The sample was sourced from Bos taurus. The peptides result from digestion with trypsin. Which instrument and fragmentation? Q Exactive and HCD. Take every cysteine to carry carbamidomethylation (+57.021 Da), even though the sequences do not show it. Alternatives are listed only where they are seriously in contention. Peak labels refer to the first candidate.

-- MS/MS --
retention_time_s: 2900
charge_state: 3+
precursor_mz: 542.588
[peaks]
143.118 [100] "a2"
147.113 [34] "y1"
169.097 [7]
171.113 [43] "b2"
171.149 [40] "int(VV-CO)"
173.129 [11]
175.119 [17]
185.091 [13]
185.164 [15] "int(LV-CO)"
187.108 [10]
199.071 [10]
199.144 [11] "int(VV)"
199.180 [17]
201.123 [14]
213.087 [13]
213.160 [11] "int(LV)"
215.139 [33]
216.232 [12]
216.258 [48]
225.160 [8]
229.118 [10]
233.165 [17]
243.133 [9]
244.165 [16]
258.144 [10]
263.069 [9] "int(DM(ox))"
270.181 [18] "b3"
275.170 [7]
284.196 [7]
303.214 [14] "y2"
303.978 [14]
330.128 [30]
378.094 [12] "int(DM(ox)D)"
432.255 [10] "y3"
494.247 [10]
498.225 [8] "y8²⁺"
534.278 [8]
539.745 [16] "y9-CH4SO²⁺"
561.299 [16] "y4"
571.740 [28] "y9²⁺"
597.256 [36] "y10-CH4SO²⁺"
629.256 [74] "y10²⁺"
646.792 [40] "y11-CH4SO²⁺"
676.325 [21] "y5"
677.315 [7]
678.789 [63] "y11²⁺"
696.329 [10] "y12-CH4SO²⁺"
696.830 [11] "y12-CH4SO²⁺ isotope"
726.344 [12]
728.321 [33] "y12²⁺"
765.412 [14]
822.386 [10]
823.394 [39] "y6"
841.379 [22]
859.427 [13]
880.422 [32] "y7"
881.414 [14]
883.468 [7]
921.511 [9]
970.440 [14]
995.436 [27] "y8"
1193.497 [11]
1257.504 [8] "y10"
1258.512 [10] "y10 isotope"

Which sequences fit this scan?
- GLVVDM(ox)DGFDEERK: very strong

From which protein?
Alanine--tRNA ligase (AARS1, A0AAA9T5V4), residues 500 to 513 (not unique: other genes encoding it, 1).

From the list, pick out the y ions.
y1, y2, y3, y4, y5, y6, y7, y8, y9, y10, y11 and y12.